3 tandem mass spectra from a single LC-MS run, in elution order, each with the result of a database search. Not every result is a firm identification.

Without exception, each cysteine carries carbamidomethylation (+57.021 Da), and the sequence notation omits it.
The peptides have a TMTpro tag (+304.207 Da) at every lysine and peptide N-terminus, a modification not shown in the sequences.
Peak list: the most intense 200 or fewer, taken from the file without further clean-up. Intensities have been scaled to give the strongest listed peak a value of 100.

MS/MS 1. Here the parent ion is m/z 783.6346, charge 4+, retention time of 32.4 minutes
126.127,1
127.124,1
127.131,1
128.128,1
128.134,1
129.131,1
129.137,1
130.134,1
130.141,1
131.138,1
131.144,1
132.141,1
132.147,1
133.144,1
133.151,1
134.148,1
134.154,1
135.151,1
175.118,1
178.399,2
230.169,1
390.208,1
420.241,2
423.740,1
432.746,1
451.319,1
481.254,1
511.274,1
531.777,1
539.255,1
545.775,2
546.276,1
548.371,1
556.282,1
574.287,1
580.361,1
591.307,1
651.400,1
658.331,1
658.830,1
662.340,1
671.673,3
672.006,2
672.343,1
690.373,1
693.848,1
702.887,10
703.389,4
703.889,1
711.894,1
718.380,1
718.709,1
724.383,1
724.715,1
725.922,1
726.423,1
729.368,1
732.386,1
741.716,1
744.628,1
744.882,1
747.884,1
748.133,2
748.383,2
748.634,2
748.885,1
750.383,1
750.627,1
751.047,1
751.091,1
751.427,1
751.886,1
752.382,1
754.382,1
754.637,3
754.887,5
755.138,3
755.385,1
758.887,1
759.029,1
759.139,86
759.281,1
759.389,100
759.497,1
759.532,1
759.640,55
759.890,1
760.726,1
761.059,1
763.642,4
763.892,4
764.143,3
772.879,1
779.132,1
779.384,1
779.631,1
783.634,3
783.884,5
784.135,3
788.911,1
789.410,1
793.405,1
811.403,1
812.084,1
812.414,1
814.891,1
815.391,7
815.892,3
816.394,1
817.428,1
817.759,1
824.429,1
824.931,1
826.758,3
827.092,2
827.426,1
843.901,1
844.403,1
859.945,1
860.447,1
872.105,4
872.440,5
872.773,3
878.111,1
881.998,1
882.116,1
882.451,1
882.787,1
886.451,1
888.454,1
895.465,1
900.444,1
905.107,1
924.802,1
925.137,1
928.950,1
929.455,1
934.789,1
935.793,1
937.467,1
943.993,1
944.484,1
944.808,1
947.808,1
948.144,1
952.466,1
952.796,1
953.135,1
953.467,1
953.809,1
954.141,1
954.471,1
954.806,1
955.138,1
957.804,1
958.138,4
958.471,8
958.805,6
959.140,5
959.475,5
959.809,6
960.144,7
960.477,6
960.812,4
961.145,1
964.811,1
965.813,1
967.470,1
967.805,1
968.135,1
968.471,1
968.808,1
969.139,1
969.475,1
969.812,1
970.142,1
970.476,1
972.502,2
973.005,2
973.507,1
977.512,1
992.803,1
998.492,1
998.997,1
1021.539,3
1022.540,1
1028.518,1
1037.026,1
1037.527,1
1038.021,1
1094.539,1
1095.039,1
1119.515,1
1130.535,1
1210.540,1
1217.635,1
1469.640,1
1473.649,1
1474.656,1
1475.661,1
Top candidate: DGGGVRDEGPAAAGDGLGRPLGPTPS(ph)QSR 0.25; or DGGGVRDEGPAAAGDGLGRPLGPTPSQS(ph)R 0.20; or DGGGVRDEGPAAAGDGLGRPLGPT(ph)PSQSR 0.15; or anything else 0.40
Peak labels, taking the likeliest candidate:
126.127  reporter ion
127.124  reporter ion
127.131  reporter ion
128.128  reporter ion
128.134  reporter ion
129.131  reporter ion
129.137  reporter ion
130.134  reporter ion
130.141  reporter ion
131.138  reporter ion
131.144  reporter ion
132.141  reporter ion
132.147  reporter ion
133.144  reporter ion
133.151  reporter ion
134.148  reporter ion
134.154  reporter ion
135.151  reporter ion
175.118  y1
390.208  y3
420.241  b1
423.740  b6²⁺
481.254  b7²⁺
511.274  y10-H3PO4²⁺
545.775  b8²⁺
546.276  b8²⁺ isotope
556.282  y5-H3PO4
574.287  b9²⁺
591.307  b4
658.331  b11²⁺
658.830  b11²⁺ isotope
671.673  b19³⁺
672.006  b19³⁺ isotope
672.343  b19³⁺ 2nd isotope
690.373  b5
693.848  b12²⁺
702.887  y14-H3PO4²⁺
703.389  y14-H3PO4²⁺ isotope
703.889  y14-H3PO4²⁺ 2nd isotope
729.368  b13²⁺
741.716  b21³⁺
754.382  y7-H3PO4
759.139  precursor-H3PO4⁴⁺
759.389  precursor-H3PO4⁴⁺ isotope
759.640  precursor-H3PO4⁴⁺ 2nd isotope
759.890  precursor-H3PO4⁴⁺ 3rd isotope
760.726  b22³⁺
761.059  b22³⁺ isotope
779.132  precursor-H2O⁴⁺
779.384  precursor-NH3⁴⁺
779.631  precursor-NH3⁴⁺ isotope
783.634  precursor⁴⁺
783.884  precursor⁴⁺ isotope
784.135  precursor⁴⁺ 2nd isotope
788.911  y16-H3PO4²⁺
789.410  y16-H3PO4²⁺ isotope
811.403  y8-H3PO4
815.391  b15²⁺
815.892  b15²⁺ isotope
816.394  b15²⁺ 2nd isotope
824.429  y17-H3PO4²⁺
824.931  y17-H3PO4²⁺ isotope
826.758  b24³⁺
827.092  b24³⁺ isotope
827.426  b24³⁺ 2nd isotope
843.901  b16²⁺
844.403  b16²⁺ isotope
859.945  y18-H3PO4²⁺
860.447  y18-H3PO4²⁺ isotope
895.465  y19-H3PO4²⁺
900.444  b17²⁺
928.950  b18²⁺
929.455  b18²⁺ isotope
943.993  y20-H3PO4²⁺
972.502  y21-H3PO4²⁺
973.005  y21-H3PO4²⁺ isotope
973.507  y21-H3PO4²⁺ 2nd isotope
998.492  b19-NH3²⁺
998.997  b19-NH3²⁺ isotope
1021.539  y10-H3PO4
1022.540  y10-H3PO4 isotope
1037.026  y22-H3PO4²⁺
1037.527  y22-H3PO4²⁺ isotope
1038.021  y22-H3PO4²⁺ 2nd isotope
1094.539  y23-H3PO4²⁺
1095.039  y23-H3PO4²⁺ isotope
1119.515  y10
1130.535  b9-NH3

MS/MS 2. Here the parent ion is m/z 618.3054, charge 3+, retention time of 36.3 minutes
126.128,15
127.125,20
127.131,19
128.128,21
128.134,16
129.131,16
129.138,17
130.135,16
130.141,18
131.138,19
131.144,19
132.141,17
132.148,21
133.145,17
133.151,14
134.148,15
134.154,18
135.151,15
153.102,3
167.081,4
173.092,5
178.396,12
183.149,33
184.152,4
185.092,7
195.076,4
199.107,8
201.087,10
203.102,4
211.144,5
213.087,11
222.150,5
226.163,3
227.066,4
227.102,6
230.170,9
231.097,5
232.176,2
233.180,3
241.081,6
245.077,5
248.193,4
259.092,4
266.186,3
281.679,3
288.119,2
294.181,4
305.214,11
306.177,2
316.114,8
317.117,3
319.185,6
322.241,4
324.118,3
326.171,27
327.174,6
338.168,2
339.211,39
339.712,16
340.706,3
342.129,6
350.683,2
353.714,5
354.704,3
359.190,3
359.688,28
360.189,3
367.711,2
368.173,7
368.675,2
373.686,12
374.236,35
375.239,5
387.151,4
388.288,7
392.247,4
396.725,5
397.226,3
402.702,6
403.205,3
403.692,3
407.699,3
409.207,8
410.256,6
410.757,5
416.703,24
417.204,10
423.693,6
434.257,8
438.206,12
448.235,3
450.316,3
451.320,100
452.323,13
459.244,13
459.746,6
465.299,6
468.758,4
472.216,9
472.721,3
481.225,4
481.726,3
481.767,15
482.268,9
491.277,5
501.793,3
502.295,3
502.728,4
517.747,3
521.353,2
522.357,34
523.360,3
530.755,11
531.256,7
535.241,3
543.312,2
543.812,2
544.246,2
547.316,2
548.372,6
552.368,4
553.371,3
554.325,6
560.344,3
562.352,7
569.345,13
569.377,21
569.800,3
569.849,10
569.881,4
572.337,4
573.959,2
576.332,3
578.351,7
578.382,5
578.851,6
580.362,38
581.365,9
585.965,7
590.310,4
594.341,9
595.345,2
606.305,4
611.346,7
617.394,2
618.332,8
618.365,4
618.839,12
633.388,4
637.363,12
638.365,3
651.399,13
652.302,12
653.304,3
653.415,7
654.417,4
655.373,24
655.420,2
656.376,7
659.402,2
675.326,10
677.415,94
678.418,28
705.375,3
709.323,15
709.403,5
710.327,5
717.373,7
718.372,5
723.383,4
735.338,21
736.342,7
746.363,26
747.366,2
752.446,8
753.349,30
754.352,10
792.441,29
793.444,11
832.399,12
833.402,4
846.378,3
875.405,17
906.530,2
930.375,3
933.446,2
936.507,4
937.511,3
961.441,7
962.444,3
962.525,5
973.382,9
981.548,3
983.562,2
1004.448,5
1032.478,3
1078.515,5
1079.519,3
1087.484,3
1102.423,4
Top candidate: S(ph)PTT(ph)PIDPEK 0.85; or S(ph)PT(ph)TPIDPEK 0.10
Intensity explained: 46%
Peak labels, taking the likeliest candidate:
126.128  reporter ion
127.125  reporter ion
127.131  reporter ion
128.128  reporter ion
128.134  reporter ion
129.131  reporter ion
129.138  reporter ion
130.135  reporter ion
130.141  reporter ion
131.138  reporter ion
131.144  reporter ion
132.141  reporter ion
132.148  reporter ion
133.145  reporter ion
133.151  reporter ion
134.148  reporter ion
134.154  reporter ion
135.151  reporter ion
226.163  y1²⁺
281.679  y2-H2O²⁺
305.214  cleaved tag
324.118  internal-DPE-H2O
326.171  internal-PID
327.174  internal-PID isotope
339.211  y3²⁺
339.712  y3²⁺ isotope
342.129  internal-DPE
396.725  y4²⁺
397.226  y4²⁺ isotope
451.320  y1
452.323  y1 isotope
472.216  b1
501.793  y6²⁺
502.295  y6²⁺ isotope
543.312  y7-H3PO4²⁺
543.812  y7-H3PO4²⁺ isotope
562.352  y2-H2O
572.337  b3-H3PO4
580.362  y2
581.365  y2 isotope
652.302  b3-H2O
653.304  b3-H2O isotope
659.402  y3-H2O
677.415  y3
678.418  y3 isotope
753.349  b4-H3PO4
754.352  b4-H3PO4 isotope
792.441  y4
793.444  y4 isotope
930.375  b5-H2O
1078.515  b7-H3PO4
1079.519  b7-H3PO4 isotope

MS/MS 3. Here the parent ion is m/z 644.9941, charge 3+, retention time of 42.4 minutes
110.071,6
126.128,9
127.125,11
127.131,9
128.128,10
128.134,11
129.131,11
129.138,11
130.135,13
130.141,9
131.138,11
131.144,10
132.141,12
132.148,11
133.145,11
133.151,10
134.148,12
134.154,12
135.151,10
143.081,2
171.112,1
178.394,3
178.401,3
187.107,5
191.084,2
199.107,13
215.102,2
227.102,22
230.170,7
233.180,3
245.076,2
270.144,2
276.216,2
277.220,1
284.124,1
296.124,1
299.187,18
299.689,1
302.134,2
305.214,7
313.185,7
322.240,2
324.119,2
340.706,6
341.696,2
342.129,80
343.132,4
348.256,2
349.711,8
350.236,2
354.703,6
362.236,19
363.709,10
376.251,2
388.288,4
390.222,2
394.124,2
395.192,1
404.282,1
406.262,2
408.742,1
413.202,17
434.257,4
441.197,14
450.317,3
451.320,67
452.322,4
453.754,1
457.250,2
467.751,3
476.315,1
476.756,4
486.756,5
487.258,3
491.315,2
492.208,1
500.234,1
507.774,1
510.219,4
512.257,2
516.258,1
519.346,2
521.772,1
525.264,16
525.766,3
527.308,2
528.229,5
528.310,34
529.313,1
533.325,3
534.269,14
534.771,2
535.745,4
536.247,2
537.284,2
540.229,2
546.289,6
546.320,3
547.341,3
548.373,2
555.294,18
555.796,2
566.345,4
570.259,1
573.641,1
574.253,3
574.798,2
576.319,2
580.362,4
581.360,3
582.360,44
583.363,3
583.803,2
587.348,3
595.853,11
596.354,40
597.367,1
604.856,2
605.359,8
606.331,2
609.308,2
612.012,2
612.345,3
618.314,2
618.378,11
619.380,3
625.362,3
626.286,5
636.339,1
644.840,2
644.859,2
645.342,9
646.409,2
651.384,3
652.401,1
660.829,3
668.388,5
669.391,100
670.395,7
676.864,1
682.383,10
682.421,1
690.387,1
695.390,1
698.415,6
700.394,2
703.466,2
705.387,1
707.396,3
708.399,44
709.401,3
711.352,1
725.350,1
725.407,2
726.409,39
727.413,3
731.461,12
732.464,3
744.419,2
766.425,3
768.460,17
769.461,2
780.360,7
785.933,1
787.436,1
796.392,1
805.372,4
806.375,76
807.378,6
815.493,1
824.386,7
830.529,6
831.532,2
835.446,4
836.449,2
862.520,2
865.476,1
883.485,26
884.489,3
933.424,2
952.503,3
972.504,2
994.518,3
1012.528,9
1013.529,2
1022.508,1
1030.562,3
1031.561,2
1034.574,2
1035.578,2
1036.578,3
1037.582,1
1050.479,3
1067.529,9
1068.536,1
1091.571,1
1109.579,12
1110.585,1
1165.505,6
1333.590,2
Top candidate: GPS(ph)PTPEDVSMK 0.99
Intensity explained: 64%
Peak labels:
126.128  reporter ion
127.125  reporter ion
127.131  reporter ion
128.128  reporter ion
128.134  reporter ion
129.131  reporter ion
129.138  reporter ion
130.135  reporter ion
130.141  reporter ion
131.138  reporter ion
131.144  reporter ion
132.141  reporter ion
132.148  reporter ion
133.145  reporter ion
133.151  reporter ion
134.148  reporter ion
134.154  reporter ion
135.151  reporter ion
171.112  internal-PT-CO
187.107  internal-VS
199.107  internal-PT
215.102  internal-DV
227.102  internal-PE
245.076  internal-ED
284.124  internal-DVS-H2O
302.134  internal-DVS
305.214  cleaved tag
324.119  internal-PED-H2O
342.129  internal-PED
343.132  internal-PED isotope
362.236  b1
441.197  internal-PEDV
451.320  y1
452.322  y1 isotope
528.229  internal-PEDVS
528.310  b3-H3PO4
529.313  b3-H3PO4 isotope
540.229  internal-PTPED
546.289  y7-H2O²⁺
555.294  y7²⁺
555.796  y7²⁺ isotope
582.360  y2
583.363  y2 isotope
625.362  b4-H3PO4
626.286  b3
651.384  y3-H2O
669.391  y3
670.395  y3 isotope
726.409  b5-H3PO4
727.413  b5-H3PO4 isotope
768.460  y4
769.461  y4 isotope
796.392  a5
806.375  b5-H2O
807.378  b5-H2O isotope
824.386  b5
865.476  y5-H2O
883.485  y5
884.489  y5 isotope
952.503  b7-H3PO4
994.518  y6-H2O
1012.528  y6
1013.529  y6 isotope
1050.479  b7
1067.529  b8-H3PO4
1068.536  b8-H3PO4 isotope
1091.571  y7-H2O
1109.579  y7
1110.585  y7 isotope
1165.505  b8
1333.590  b10-H2O

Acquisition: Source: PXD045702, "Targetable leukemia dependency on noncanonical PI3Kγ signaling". Sample source (organism): Homo sapiens. Sample details: extract: phosphopeptide enrichment (Fe-NTA). enzyme=trypsin. These are HCD spectra acquired on Orbitrap Fusion Lumos.